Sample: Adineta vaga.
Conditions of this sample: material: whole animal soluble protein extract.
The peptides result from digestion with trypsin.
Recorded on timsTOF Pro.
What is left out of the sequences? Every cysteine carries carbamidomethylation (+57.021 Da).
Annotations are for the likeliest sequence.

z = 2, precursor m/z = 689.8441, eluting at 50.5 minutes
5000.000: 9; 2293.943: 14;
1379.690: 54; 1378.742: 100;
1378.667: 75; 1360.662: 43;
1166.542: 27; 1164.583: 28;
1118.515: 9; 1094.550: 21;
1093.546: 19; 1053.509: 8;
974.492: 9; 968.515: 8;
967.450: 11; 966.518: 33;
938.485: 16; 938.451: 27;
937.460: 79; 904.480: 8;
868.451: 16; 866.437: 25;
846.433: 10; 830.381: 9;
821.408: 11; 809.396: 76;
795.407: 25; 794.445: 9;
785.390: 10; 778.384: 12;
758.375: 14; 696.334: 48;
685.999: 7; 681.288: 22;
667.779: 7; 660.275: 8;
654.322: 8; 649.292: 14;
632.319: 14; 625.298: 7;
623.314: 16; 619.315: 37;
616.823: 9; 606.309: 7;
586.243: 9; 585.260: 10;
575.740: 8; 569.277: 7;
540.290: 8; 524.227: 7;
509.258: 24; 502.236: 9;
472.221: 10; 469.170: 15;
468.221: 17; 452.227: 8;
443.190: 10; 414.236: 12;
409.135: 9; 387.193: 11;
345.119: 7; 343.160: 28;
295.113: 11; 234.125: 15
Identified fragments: 623.31: y5, 809.40: y6, 937.46: y7, 1093.55: y9, 1164.58: y10, 343.16: b4, 1094.55: y9 iso1
Matches:
1) VDAGVQWGEVYR (0.99)
Elemental formula: C62H91N17O19
Share of listed intensity explained: 21%
Bond coverage: 6 of 11
Observed mass: 1377.674 Da